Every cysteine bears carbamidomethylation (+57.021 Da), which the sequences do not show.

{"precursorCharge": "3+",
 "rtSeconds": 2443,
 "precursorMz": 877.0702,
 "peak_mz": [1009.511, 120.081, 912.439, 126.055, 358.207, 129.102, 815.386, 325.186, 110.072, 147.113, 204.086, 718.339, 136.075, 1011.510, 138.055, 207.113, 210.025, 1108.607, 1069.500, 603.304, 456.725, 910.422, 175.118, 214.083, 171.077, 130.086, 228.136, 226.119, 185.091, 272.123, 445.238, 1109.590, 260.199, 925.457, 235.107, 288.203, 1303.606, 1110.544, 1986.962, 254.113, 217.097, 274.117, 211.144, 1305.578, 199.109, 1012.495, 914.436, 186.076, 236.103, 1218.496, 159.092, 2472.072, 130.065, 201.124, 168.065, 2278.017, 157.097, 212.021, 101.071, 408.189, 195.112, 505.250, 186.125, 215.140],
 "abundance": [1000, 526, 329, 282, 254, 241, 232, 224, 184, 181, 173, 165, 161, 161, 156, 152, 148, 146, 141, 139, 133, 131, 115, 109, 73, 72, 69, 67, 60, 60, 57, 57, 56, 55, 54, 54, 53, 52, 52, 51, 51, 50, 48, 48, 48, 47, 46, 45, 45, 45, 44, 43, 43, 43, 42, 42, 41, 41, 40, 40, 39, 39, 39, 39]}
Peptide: GSSPSSCGSSPLNITSTPPPDASSPGGK
Probability correct: 90%
PTMs: only the fixed ones
Chemical formula: C107H173N31O44S
Monoisotopic mass: 2628.1973 Da
Precursor mass error: -3.3 ppm
Explained intensity: 46%
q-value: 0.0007
Protein: Basic helix-loop-helix ARNT-like protein 1 (BMAL1, O00327)
Residues: 511-538
Taxon: Homo sapiens
Precursor neutral mass: 2628.189 Da
Residues whose order the peaks leave open: G1-N13, I14-S16, A22-S23, P25-G27
Identified fragments:
y11	1009.511
y10	912.439
y4	358.207
y1-H2O	129.102
y9	815.386
int(PLN)	325.186
y1	147.113
y8	718.339
y7	603.304
y10(2+)	456.725
b3-H2O	214.083
y1-NH3	130.086
int(SSP)	272.123
y5	445.238
y12	1110.544
int(SSP-H2O)	254.113
b13	1218.496
y11(2+)	505.250
y2-H2O	186.125

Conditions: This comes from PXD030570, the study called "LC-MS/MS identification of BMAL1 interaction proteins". Biological source: Homo sapiens. The study examines how the circadian clock protein BMAL1 protects primate mesenchymal progenitor cells from aging by stabilizing heterochromatin and silencing LINE1. This dataset identifies BMAL1-interacting proteins by pull-down with BMAL1 as bait compared with a luciferase (Luc) control, followed by LC-MS/MS. Protease used: trypsin. Setup: Q Exactive, HCD.